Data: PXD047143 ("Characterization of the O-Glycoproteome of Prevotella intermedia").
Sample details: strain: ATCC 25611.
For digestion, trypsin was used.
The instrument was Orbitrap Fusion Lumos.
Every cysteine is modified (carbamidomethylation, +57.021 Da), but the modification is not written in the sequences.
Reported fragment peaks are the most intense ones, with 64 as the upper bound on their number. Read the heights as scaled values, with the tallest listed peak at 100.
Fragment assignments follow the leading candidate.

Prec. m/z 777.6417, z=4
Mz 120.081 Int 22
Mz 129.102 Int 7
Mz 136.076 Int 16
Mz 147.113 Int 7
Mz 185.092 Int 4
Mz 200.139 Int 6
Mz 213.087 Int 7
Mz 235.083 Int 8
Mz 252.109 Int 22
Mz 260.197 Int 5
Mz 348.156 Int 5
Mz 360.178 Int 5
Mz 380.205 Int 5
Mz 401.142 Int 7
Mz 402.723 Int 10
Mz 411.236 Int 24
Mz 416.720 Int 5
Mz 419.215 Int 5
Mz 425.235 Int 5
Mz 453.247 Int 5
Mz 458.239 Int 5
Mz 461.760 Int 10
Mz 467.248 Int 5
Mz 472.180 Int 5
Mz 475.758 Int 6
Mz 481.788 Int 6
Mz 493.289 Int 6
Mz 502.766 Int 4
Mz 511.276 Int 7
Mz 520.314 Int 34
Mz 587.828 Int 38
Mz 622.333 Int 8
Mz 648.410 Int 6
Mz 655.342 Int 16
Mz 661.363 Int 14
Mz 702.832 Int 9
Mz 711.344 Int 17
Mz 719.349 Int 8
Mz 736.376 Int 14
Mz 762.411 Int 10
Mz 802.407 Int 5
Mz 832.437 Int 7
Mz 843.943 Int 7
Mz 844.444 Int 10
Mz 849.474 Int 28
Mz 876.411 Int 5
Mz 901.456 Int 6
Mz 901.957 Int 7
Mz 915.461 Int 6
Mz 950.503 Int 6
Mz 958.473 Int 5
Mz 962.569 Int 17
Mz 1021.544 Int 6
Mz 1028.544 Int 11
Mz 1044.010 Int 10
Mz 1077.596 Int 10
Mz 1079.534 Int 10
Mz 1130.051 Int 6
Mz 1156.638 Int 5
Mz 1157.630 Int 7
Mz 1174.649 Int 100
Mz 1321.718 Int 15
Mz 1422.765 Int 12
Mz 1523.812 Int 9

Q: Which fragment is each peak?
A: y1 +K 147.113, y2 +L 260.197, y4 +PY 520.314, y5 +K 648.410, y8 +LSN 962.569, y8^2 481.788, y9 +D 1077.596, y10 +P 1174.649, y10^2 587.828, y11 +F 1321.718, y11^2 661.363, y12 +T 1422.765, y13 +T 1523.812, y13^2 762.411, y14^2 +Y 843.943, y15^2 +D 901.456, y16^2 +N 958.473, y18^2 +GN 1044.010, y19^2 +A 1079.534, b2 +NH 252.109, b3 +K 380.205, b4 +L 493.289, b5 +E 622.333, b6 +N 736.376, b7^2 +I 425.235, b8 +T 950.503, b8^2 475.758, b9 +A 1021.544, b9^2 511.276, b13^2 711.344, y1-18 129.102, y10-18 1156.638, y10-17 1157.630, b2-17 235.083, b6-17 719.349, b6-17^2 360.178, b7-17 832.437, b7-17^2 416.720, b8-17^2 467.248, b9-17^2 502.766, b13-17^2 702.832, internal PD-28 185.092, internal PD 213.087, internal GNND 401.142, internal PDLSNK 655.342, Imm-F 120.081, Imm-Y 136.076, y14^2 iso1 844.444, y15^2 iso1 901.957

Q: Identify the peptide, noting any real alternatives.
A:
1. NHKLENITAGNNDYTTFPDLSNKPYLK	0.99

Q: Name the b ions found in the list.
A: b2, b3, b4, b5, b6, b7, b8, b9 and b13.

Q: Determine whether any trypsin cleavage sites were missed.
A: It contains 1, located after K3.